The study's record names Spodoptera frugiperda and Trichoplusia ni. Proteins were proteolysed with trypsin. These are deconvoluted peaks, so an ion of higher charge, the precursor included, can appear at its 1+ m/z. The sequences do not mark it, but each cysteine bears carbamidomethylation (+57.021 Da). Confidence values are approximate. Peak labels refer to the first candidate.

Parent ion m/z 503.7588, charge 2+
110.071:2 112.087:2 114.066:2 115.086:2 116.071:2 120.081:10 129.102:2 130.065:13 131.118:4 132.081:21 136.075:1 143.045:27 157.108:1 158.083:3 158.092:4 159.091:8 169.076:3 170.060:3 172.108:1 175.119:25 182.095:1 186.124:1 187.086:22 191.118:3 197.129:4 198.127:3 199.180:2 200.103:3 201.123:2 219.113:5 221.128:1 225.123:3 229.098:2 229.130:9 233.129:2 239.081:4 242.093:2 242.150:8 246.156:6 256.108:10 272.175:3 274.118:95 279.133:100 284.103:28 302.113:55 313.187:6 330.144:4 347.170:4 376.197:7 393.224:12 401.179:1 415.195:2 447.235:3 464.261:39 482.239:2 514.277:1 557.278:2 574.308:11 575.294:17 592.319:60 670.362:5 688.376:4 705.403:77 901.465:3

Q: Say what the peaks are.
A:
y1 +R	175.119
y2 +A	246.156
y3 +F	393.224
y4 +A	464.261
y5 +Q	592.319
y6 +L	705.403
b2 +DW	302.113
b3 +L	415.195
y1-H2O	157.108
y1-NH3	158.092
y2-NH3	229.130
y3-NH3	376.197
y4-NH3	447.235
y5-NH3	575.294
y6-NH3	688.376
b2-H2O	284.103
a2	274.118
int(QA-CO)	172.108
int(AF-CO)	191.118
int(QA)	200.103
int(AF)	219.113
int(LQ)	242.150
int(LQA)	313.187
int(QAF)	347.170
immonium R-NH3	112.087
immonium F	120.081
immonium W	159.091

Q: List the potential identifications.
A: DWLQAFAR
Estimated confidence: 0.99

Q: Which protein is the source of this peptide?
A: Ribosome-binding protein 1 isoform X1 (LOC118275350, A0A9R0DQW3, Spodoptera frugiperda), residues 755 to 762 (other genes whose proteins hold it: 1).